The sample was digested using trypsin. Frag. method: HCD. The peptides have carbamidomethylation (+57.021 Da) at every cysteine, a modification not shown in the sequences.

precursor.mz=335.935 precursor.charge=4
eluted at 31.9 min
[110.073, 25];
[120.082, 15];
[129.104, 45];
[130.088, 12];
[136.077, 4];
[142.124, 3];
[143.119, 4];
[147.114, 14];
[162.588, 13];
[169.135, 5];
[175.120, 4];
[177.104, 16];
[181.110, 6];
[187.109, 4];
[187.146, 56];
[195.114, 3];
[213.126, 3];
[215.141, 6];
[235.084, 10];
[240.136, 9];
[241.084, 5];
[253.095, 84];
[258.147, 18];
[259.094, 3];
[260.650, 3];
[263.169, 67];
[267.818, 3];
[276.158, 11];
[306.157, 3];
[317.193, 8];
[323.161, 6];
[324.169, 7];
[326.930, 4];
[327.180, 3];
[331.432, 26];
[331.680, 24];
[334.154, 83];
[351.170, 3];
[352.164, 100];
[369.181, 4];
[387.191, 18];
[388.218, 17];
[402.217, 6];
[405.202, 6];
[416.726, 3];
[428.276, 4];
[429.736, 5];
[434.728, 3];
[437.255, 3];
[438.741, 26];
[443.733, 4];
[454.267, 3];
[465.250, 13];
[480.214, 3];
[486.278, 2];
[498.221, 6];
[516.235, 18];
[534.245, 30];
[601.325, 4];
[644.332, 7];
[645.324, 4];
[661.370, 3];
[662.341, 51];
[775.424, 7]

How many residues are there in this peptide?
A total of 11 residues.

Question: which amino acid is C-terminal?
That is lysine (K).

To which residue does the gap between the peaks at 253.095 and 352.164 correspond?
The distance between the peaks is 99.069, which fits the residue mass of valine (V), 99.068.

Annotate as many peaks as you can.
147.114 y1 +K
276.158 y2 +E
405.202 y3 +E
534.245 y4 +E
662.341 y5 +K
775.424 y6 +L
388.218 y6^2
438.741 y7^2 +T
253.095 b2 +HD
352.164 b3 +V
465.250 b4 +L
129.104 y1-H2O
130.088 y1-NH3
258.147 y2-H2O
387.191 y3-H2O
516.235 y4-H2O
644.332 y5-H2O
323.161 y5-NH3^2
429.736 y7-H2O^2
486.278 y8-H2O^2
235.084 b2-H2O
334.154 b3-H2O
661.370 b6-H2O
324.169 a3
437.255 a4
331.432 precursor-H2O^4
331.680 precursor-NH3^4
187.146 internal LT-CO
215.141 internal LT
241.084 internal EE-H2O
259.094 internal EE
110.073 imm H

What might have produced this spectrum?
HDVLTLKEEEK [99%]

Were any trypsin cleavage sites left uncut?
1 missed, following K7.

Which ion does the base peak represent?
The ion observed at m/z 352.164 is b3. It represents the first 3 residues (HDV), charge 1+.

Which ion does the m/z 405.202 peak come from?
The ion at m/z 405.202 is y3, corresponding to the last 3 residues (EEK), charge 1+.